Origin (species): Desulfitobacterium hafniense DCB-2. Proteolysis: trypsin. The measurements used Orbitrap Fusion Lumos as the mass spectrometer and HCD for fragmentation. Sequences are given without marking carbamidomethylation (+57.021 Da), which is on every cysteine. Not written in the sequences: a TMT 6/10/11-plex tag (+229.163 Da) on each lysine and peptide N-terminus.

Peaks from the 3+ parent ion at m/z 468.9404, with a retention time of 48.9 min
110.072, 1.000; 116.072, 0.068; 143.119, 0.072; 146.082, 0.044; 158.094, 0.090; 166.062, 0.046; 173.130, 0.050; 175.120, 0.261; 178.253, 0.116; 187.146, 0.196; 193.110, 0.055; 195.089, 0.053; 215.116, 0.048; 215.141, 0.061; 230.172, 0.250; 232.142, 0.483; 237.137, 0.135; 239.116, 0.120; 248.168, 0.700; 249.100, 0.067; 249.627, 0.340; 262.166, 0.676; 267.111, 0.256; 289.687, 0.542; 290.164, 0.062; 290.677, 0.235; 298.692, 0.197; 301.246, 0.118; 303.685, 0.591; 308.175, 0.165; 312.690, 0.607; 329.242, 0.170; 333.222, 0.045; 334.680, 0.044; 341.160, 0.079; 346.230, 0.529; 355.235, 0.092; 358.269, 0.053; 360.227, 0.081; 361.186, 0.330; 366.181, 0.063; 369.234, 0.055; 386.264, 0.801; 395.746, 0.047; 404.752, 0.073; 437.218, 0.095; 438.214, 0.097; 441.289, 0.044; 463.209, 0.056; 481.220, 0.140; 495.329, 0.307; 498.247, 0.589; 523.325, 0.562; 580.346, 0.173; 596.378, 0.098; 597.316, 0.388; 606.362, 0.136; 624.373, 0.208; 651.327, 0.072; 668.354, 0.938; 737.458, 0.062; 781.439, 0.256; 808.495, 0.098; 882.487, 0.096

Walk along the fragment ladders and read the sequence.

The precursor ion (m/z 468.9404, charge 3+) has a neutral mass of 1403.799 Da.

y-ion ladder, read starting at the C-terminus, from H2O plus a proton (19.018):
y1 175.120: +156.102 = R
y2 232.142: +57.022 = G
y3 361.186: +129.044 = E
y4 498.247: +137.061 = H
y5 597.316: +99.069 = V
y6 668.354: +71.038 = A
y7 781.439: +113.085 = L/I
y8 882.487: +101.048 = T
Remaining mass between the last y ion and MH+: 522.32 = maybe H + R, after taking off the terminal +229.16; order not shown

Here is the b series, read from the N-terminus and starting from a proton (1.007):
b1 329.242: +328.235 = V with the terminal +229.16
b2 386.264: +57.022 = G
b3 523.325: +137.061 = H
b4 624.373: +101.048 = T
b5 737.458: +113.085 = L/I
b6 808.495: +71.037 = A

We match the spectrum to VGHTIAVHEGR, calculated mass 1403.784 Da. The mass differences alone cannot distinguish L from I.

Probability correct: 99%
Annotated peaks: imm(H) 110.072 | y_1-NH3 158.094 | y_1 175.120 | TI-CO internal 187.146 | GH internal 195.089 | y_2-NH3 215.116 | TI internal 215.141 | whole tag 230.172 | y_2 232.142 | VH internal 237.137 | HT internal 239.116 | HE-H2O internal 249.100 | y_4^2 249.627 | b_3^2 262.166 | HE internal 267.111 | a_1 301.246 | b_4-H2O^2 303.685 | AVH internal 308.175 | b_4^2 312.690 | b_1 329.242 | y_6^2 334.680 | a_2 358.269 | b_5-H2O^2 360.227 | y_3 361.186 | VHE internal 366.181 | b_5^2 369.234 | b_2 386.264 | b_6-H2O^2 395.746 | b_6^2 404.752 | AVHE internal 437.218 | y_4-NH3 481.220 | a_3 495.329 | y_4 498.247 | b_3 523.325 | a_4 596.378 | y_5 597.316 | b_4-H2O 606.362 | b_4 624.373 | y_6-NH3 651.327 | y_6 668.354 | b_5 737.458 | y_7 781.439 | b_6 808.495 | y_8 882.487